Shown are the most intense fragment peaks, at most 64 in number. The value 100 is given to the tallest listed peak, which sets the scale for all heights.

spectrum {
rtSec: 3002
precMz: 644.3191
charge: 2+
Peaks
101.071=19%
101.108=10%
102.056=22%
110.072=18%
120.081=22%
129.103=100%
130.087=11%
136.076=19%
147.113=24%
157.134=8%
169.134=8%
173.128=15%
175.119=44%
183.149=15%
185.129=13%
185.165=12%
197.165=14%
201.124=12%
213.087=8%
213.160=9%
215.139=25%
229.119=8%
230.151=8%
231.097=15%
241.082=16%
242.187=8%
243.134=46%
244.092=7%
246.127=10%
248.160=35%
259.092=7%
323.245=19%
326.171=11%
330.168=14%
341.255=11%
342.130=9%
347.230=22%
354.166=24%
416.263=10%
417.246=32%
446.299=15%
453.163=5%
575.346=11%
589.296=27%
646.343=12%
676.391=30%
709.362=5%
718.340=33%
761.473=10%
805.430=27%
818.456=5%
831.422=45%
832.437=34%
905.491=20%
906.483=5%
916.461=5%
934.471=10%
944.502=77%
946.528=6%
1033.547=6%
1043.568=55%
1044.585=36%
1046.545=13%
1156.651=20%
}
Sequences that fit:
1. (-17.03)-QELEETEVVTK (very high, 99%)
Formula: C55H90N12O23 | Precursor mass error: -0.4 ppm | Share of listed intensity explained: 34% | Bond coverage: 9 of 10 | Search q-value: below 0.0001 | Neutral mass: 1286.624 Da
Fragment annotation: y1+ at 147.11, y2+ at 248.16, y3+ at 347.23, y4+ at 446.30, y5+ at 575.35, y6+ at 676.39, y7+ at 805.43, y8+ at 934.47, b2+ at 241.08, b3+ at 354.17, y1-H2O+ at 129.10, y1-NH3+ at 130.09, y2-H2O+ at 230.15, y8-H2O+ at 916.46, a2+ at 213.09, a3+ at 326.17, int TEV at 330.17, imm Q at 101.07, imm K at 101.11, imm E at 102.06
Apparently also in the isolation window: KLVIIEGDLER/2 at m/z 642.88, with y1+ at 175.12, b2+ at 242.19, b3+ at 341.26, y3+ at 417.25, y5+ at 589.30, y6+ at 718.34, y7+ at 831.42, y8+ at 944.50, y9+ at 1043.57, y10+ at 1156.65

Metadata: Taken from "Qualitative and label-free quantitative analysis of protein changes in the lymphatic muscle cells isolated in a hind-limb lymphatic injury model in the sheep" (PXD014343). Sample organism: Ovis aries. Conditions of this sample: material: primary lymphatic muscle cells (cultured); medium: DMEM high glucose with 10% fetal bovine serum; pooling: cells pooled from three sheep by leg of origin. Digestion of the proteins employed trypsin. Instrument = Q Exactive.